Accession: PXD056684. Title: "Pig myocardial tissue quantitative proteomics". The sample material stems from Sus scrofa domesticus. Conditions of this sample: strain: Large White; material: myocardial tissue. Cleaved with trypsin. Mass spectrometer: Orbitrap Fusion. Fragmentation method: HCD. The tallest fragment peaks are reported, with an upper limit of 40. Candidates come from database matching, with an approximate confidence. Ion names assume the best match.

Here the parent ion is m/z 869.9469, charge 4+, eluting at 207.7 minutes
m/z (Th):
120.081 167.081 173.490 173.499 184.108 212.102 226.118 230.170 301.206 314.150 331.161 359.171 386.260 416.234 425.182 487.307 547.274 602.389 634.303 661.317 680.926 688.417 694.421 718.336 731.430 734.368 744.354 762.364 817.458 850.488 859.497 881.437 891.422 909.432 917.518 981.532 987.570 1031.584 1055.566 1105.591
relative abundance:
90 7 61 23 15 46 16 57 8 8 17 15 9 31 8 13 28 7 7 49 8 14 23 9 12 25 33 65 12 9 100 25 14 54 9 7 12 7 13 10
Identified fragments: 120.081 imm(F), 184.108 PN-CO internal, 212.102 PN internal, 226.118 PQ internal, 230.170 cleaved tag, 301.206 b1, 331.161 y3, 359.171 FPN internal, 416.234 b2, 487.307 EK[TMT6plex] internal, 547.274 b3, 602.389 PK[TMT6plex]F internal, 661.317 b4, 688.417 y4, 731.430 PK[TMT6plex]FE internal, 734.368 a5, 744.354 b5-H2O, 762.364 b5, 817.458 y5, 850.488 y11-H2O++, 859.497 y11++, 881.437 a6, 891.422 b6-H2O, 909.432 b6, 981.532 y13++, 987.570 y7, 1105.591 y15++
Matches:
  [TMT6plex]-ADMNTFPNFTFEDPK[TMT6plex]FEAVEK[TMT6plex]PQS (near certain)
Modified residues: a TMT 6/10/11-plex tag on the N-terminus, a TMT 6/10/11-plex tag on K15 and a TMT 6/10/11-plex tag on K21 | Formula: C150[13C]12H241N32[15N]3O47S | Protein: ATP synthase peripheral stalk subunit F6, mitochondrial (ATP5PF, P13618) | Protein positions: 53-76